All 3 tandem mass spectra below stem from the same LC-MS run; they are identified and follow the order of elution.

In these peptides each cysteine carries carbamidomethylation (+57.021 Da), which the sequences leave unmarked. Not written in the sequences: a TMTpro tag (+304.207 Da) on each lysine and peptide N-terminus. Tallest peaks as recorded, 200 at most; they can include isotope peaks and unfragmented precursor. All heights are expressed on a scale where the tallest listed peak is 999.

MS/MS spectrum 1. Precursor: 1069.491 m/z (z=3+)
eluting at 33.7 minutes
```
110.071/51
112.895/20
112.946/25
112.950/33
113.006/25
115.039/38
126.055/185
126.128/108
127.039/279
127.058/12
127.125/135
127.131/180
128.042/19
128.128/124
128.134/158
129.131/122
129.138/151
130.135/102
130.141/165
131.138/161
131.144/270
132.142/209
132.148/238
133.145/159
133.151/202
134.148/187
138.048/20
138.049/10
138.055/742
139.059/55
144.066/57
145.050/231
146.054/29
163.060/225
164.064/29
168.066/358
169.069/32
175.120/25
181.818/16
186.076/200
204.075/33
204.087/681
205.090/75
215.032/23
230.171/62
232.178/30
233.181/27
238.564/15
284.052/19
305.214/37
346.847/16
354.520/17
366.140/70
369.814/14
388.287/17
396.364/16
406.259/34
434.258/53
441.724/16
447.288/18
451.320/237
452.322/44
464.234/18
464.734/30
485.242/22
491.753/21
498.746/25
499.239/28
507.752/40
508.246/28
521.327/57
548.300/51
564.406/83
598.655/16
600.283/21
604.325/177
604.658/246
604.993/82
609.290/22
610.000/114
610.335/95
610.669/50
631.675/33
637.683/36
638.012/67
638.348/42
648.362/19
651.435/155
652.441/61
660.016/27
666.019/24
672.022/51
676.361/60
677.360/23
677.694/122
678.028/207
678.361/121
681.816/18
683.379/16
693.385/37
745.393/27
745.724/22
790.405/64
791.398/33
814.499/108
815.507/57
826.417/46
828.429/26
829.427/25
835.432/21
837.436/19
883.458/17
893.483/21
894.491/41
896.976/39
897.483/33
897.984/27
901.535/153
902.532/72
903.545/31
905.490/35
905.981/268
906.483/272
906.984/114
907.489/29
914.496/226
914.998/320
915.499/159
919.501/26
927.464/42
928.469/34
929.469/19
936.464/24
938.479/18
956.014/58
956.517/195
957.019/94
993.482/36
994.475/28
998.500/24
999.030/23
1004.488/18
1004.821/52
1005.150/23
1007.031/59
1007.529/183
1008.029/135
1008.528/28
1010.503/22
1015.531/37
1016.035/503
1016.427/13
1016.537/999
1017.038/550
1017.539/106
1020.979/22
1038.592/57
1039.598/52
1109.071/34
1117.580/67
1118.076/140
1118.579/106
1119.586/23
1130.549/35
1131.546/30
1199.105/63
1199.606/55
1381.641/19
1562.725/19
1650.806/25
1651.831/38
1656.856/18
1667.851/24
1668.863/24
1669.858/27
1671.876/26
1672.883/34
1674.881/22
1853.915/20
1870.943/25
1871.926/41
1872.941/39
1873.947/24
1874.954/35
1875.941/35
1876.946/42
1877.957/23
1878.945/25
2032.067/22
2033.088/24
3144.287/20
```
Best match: ENQN[+1378.4757]HSYSLK, 0.90
Protein's organism: Homo sapiens
Peak annotations:
- 1016.537: Y1^2+ 13C
- 138.055: HexNAc fragment oxonium
- 204.087: HexNAc oxonium
- 1017.038: Y1^2+ 13C2
- 1016.035: Y1^2+
- 168.066: HexNAc-2H2O oxonium
- 914.998: Y0^2+ 13C
- 131.144: tag reporter
- 132.148: tag reporter
- 451.320: y1
- 914.496: Y0^2+
- 132.142: tag reporter
- 678.028: Y1^3+ 13C
- 133.151: tag reporter
- 186.076: HexNAc-H2O oxonium
- 134.148: tag reporter
- 127.131: tag reporter
- 130.141: tag reporter
- 131.138: tag reporter
- 915.499: Y0^2+ 13C2
- 133.145: tag reporter
- 128.134: tag reporter
- 651.435: y3
- 901.535: y5
- 129.138: tag reporter
- 1118.076: Y2^2+ 13C
- 127.125: tag reporter
- 128.128: tag reporter
- 129.131: tag reporter
- 677.694: Y1^3+
- 678.361: Y1^3+ 13C2
- 610.000: Y0^3+
- 126.128: tag reporter
- 814.499: y4
- 1118.579: Y2^2+ 13C2
- 1017.539: Y1^2+ 13C3
- 130.135: tag reporter
- 610.335: Y0^3+ 13C
- 564.406: y2
- 205.090: HexNAc oxonium 13C
- 902.532: y5 13C
- 366.140: HexHexNAc oxonium
- 1117.580: Y2^2+
- 790.405: b4
- 652.441: y3 13C
- 676.361: b3
- 144.066: HexNAc fragment oxonium
- 1038.592: y6
- 815.507: y4 13C
- 139.059: HexNAc fragment oxonium 13C
- 434.258: b1
- 1039.598: y6 13C
- 548.300: b2
- 110.071: imm(H)
- 610.669: Y0^3+ 13C2
- 452.322: y1 13C
- 927.464: b5
- 507.752: b6^2+
- 305.214: intact tag
- 928.469: b5 13C
- 406.259: a1
- 169.069: HexNAc-2H2O oxonium 13C
- 499.239: b6-NH3^2+
- 745.393: Y2^3+
- 498.746: b6-H2O^2+
- 677.360: b3 13C
- 745.724: Y2^3+ 13C
- 929.469: b5 13C2

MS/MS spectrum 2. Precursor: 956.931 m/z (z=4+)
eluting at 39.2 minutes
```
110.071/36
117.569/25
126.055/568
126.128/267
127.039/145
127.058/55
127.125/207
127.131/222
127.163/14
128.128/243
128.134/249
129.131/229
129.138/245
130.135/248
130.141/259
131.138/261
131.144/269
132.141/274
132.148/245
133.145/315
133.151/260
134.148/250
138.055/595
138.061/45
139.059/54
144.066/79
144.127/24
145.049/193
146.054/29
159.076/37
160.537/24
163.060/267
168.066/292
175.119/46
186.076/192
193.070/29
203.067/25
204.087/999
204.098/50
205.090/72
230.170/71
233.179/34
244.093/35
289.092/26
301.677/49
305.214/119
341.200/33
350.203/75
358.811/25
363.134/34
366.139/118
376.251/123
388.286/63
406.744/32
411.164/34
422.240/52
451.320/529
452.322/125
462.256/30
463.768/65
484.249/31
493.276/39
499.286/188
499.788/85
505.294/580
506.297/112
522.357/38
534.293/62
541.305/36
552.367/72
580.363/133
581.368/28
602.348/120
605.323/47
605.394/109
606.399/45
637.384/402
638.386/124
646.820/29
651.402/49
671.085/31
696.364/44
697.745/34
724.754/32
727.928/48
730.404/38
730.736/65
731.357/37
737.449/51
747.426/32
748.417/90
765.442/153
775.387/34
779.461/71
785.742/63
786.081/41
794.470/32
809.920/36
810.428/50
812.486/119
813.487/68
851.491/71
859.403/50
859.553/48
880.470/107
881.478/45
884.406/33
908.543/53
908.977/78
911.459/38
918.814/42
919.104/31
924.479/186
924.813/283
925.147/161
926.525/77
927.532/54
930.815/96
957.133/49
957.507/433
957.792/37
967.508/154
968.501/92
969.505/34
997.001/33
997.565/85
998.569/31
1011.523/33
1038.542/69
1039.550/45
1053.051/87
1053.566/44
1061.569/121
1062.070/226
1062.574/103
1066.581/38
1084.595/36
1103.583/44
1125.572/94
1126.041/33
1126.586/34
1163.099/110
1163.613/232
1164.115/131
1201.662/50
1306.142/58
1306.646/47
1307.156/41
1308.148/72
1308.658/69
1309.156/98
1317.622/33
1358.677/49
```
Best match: AEPPLN[+1702.5813]ASASDQGEK, 0.90
Protein's organism: Homo sapiens
Peak annotations:
- 204.087: HexNAc oxonium
- 138.055: HexNAc fragment oxonium
- 505.294: b2
- 451.320: y1
- 637.384: y3
- 133.145: tag reporter
- 168.066: HexNAc-2H2O oxonium
- 132.141: tag reporter
- 131.144: tag reporter
- 126.128: tag reporter
- 131.138: tag reporter
- 133.151: tag reporter
- 130.141: tag reporter
- 134.148: tag reporter
- 128.134: tag reporter
- 130.135: tag reporter
- 132.148: tag reporter
- 129.138: tag reporter
- 128.128: tag reporter
- 129.131: tag reporter
- 1062.070: Y0^2+ 13C
- 127.131: tag reporter
- 127.125: tag reporter
- 186.076: HexNAc-H2O oxonium
- 967.508: y6
- 765.442: y4
- 580.363: y2
- 452.322: y1 13C
- 638.386: y3 13C
- 376.251: b1
- 1061.569: Y0^2+
- 602.348: b3
- 812.486: b5
- 305.214: intact tag
- 366.139: HexHexNAc oxonium
- 506.297: b2 13C
- 1163.099: Y1^2+
- 880.470: y5
- 1062.574: Y0^2+ 13C2
- 1125.572: y8
- 748.417: y4-NH3
- 997.565: b7
- 144.066: HexNAc fragment oxonium
- 926.525: b6
- 205.090: HexNAc oxonium 13C
- 1038.542: y7
- 813.487: b5 13C
- 927.532: b6 13C
- 139.059: HexNAc fragment oxonium 13C
- 422.240: int. PPLN
- 881.478: y5 13C
- 1039.550: y7 13C
- 493.276: int. PPLNA
- 1066.581: b8-H2O
- 159.076: int. AS
- 1084.595: b8
- 244.093: int. DQ
- 794.470: b5-H2O
- 747.426: y4-H2O
- 484.249: y6^2+
- 998.569: b7 13C
- 646.820: y10-H2O^2+
- 581.368: y2 13C
- 203.067: int. SD

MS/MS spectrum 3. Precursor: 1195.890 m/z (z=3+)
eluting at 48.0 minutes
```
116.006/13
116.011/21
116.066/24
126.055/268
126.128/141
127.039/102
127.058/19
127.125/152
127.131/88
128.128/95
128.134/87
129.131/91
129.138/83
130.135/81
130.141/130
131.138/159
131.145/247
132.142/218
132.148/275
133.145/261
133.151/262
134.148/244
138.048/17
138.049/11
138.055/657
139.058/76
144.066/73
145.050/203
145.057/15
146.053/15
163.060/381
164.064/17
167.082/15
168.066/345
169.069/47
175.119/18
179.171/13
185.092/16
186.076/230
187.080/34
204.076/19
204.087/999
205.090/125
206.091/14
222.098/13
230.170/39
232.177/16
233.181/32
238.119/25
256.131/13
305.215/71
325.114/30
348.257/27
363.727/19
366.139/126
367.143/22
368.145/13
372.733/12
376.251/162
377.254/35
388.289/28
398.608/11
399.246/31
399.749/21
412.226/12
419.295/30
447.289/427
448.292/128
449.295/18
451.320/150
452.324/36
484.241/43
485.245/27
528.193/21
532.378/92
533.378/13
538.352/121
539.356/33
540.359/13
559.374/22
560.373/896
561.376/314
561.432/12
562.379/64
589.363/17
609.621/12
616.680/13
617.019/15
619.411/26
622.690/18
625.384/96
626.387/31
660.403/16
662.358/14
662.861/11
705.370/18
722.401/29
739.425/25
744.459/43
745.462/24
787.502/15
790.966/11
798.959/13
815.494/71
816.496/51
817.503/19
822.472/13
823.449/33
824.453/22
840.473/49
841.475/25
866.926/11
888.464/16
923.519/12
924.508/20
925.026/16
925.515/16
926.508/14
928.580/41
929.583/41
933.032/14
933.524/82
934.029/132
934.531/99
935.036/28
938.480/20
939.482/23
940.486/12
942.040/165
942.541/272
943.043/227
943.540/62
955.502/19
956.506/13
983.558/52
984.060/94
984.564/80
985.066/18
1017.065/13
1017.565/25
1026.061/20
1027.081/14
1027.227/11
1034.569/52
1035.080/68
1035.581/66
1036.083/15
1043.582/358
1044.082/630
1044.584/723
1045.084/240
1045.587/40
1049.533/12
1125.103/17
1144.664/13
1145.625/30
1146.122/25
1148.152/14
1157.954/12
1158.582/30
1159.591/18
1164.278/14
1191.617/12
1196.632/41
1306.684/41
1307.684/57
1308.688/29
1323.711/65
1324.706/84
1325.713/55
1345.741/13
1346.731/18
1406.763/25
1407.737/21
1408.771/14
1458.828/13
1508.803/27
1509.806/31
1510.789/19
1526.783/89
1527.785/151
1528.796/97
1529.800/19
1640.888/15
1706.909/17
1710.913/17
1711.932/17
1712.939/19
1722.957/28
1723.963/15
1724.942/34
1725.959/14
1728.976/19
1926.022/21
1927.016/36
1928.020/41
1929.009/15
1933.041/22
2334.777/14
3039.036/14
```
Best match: AAIPSALDTN[+1702.5813]SSK, 0.90
Protein's organism: Homo sapiens
Peak annotations:
- 204.087: HexNAc oxonium
- 560.373: b3
- 1044.584: Y1^2+ 13C2
- 138.055: HexNAc fragment oxonium
- 1044.082: Y1^2+ 13C
- 447.289: b2
- 1043.582: Y1^2+
- 168.066: HexNAc-2H2O oxonium
- 561.376: b3 13C
- 132.148: tag reporter
- 942.541: Y0^2+ 13C
- 133.151: tag reporter
- 133.145: tag reporter
- 131.145: tag reporter
- 134.148: tag reporter
- 1045.084: Y1^2+ 13C3
- 186.076: HexNAc-H2O oxonium
- 943.043: Y0^2+ 13C2
- 132.142: tag reporter
- 942.040: Y0^2+
- 376.251: b1
- 131.138: tag reporter
- 127.125: tag reporter
- 451.320: y1
- 126.128: tag reporter
- 130.141: tag reporter
- 448.292: b2 13C
- 366.139: HexHexNAc oxonium
- 205.090: HexNAc oxonium 13C
- 538.352: y2
- 625.384: y3
- 128.128: tag reporter
- 532.378: a3
- 129.131: tag reporter
- 127.131: tag reporter
- 128.134: tag reporter
- 1324.706: y10 13C
- 129.138: tag reporter
- 130.135: tag reporter
- 139.058: HexNAc fragment oxonium 13C
- 144.066: HexNAc fragment oxonium
- 815.494: b6
- 305.215: intact tag
- 1323.711: y10
- 562.379: b3 13C2
- 943.540: Y0^2+ 13C3
- 1307.684: y10-NH3 13C
- 1325.713: y10 13C2
- 816.496: b6 13C
- 840.473: y5
- 169.069: HexNAc-2H2O oxonium 13C
- 744.459: b5
- 484.241: int. PSALD
- 928.580: b7
- 1306.684: y10-NH3
- 929.583: b7 13C
- 452.324: y1 13C
- 377.254: b1 13C
- 187.080: HexNAc-H2O oxonium 13C
- 539.356: y2 13C
- 823.449: y5-NH3
- 626.387: y3 13C
- 419.295: a2
- 1308.688: y10-NH3 13C2
- 722.401: y4-NH3
- 485.245: int. PSALD 13C
- 348.257: a1
- 841.475: y5 13C
- 238.119: int. PSA-H2O
- 739.425: y4
- 745.462: b5 13C
- 939.482: y6-NH3 13C
- 367.143: HexHexNAc oxonium 13C
- 824.453: y5-NH3 13C
- 528.193: Hex2HexNAc oxonium
- 938.480: y6-NH3
- 817.503: b6 13C2
- 955.502: y6
- 449.295: b2 13C2
- 185.092: int. PS
- 787.502: a6
- 167.082: int. PS-H2O
- 206.091: HexNAc oxonium 13C2
- 662.358: y10^2+
- 256.131: int. PSA
- 956.506: y6 13C
- 533.378: a3 13C
- 540.359: y2 13C2
- 940.486: y6-NH3 13C2
- 662.861: y10^2+ 13C

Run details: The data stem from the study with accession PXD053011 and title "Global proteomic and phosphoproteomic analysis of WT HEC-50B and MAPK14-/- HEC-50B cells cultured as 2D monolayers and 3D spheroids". Derived from Homo sapiens. Conditions of this sample: strain: HEC-50B; material: cells; time: 12 days culture; extract: phosphopeptides (Fe-NTA enrichment); mixed conditions: wild type and MAPK14 knockout, 2D monolayer and 3D spheroid; fraction: 1. enzyme=trypsin. How were the spectra acquired? On Orbitrap Exploris 480, using HCD.